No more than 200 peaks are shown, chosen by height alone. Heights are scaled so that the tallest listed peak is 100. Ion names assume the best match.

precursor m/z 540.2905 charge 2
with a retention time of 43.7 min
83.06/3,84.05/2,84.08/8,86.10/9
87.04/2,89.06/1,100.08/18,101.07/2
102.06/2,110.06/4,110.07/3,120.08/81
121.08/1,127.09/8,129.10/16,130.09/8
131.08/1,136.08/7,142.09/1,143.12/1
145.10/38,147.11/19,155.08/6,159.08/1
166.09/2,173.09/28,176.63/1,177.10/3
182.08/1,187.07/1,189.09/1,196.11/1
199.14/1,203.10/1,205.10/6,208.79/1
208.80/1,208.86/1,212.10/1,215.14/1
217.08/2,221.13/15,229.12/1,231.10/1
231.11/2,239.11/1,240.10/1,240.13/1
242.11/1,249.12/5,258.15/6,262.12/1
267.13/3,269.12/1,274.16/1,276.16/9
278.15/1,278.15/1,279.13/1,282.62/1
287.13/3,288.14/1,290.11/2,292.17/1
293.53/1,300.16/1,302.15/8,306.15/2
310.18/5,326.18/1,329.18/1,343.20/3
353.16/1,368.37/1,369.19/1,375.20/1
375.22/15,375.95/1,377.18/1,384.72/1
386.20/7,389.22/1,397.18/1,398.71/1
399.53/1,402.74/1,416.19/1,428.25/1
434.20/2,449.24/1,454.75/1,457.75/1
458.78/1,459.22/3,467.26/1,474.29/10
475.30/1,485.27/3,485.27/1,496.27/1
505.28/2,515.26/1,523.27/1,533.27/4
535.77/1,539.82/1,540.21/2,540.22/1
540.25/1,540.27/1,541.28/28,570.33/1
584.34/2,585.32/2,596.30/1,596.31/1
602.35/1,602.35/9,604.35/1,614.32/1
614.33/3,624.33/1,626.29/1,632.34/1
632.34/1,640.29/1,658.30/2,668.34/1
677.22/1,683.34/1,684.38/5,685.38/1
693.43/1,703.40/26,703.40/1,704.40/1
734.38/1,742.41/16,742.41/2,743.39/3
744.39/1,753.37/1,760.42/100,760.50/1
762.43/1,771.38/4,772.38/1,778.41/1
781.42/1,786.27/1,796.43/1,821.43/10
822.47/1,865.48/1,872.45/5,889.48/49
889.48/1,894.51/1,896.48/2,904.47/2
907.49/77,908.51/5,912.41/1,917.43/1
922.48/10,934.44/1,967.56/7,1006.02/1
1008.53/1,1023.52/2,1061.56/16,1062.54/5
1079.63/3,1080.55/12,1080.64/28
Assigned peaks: 760.42 = y7, 120.08 = immonium F, 907.49 = y8, 889.48 = y8-H2O, 145.10 = a2, 173.09 = b2, 703.40 = y6, 147.11 = y1, 742.41 = y7-H2O, 129.10 = y1-H2O, 221.13 = int TF-CO, 375.22 = y3, 474.29 = y4, 602.35 = y5, 276.16 = y2, 302.15 = b3-H2O, 130.09 = y1-NH3, 84.08 = immonium K-NH3, 386.20 = int GTQV, 155.08 = b2-H2O, 205.10 = int FG, 258.15 = y2-H2O, 249.12 = int TF, 177.10 = int FG-CO, 287.13 = int GTQ, 743.39 = y7-NH3, 343.20 = y6-H2O++, 231.11 = int TF-H2O, 585.32 = y5-NH3, 434.20 = int FGTQ, 306.15 = int TFG, 84.05 = immonium E-H2O, 584.34 = y5-H2O, 102.06 = immonium E, 101.07 = immonium Q, 704.40 = y6 iso1, 131.08 = int GT-CO, 269.12 = int GTQ-H2O, 229.12 = int VE, 159.08 = int GT, 329.18 = int TQV, 121.08 = immonium F iso1, 292.17 = a3, 199.14 = int VV, 475.30 = y4 iso1, 428.25 = int TQVV, 377.18 = b4, 288.14 = int TFG-H2O
Proposed sequence: ATFGTQVVEK (almost certain, 99%)
PTMs: none
Chemical formula: C48H78N12O16
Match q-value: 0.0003
From protein: Complement C3 (C3, P01024)
Position in protein: 110-119
Organism: Homo sapiens

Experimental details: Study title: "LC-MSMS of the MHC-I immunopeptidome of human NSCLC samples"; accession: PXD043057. Sample source (organism): Homo sapiens. Sample conditions: material: lung tumor tissue; clinical group: non-small cell lung carcinoma; extract: MHC class I immunoprecipitation (W6/32), eluted peptides. A protease was not used on the sample before the peptides were measured. The instrument used was orbitrap.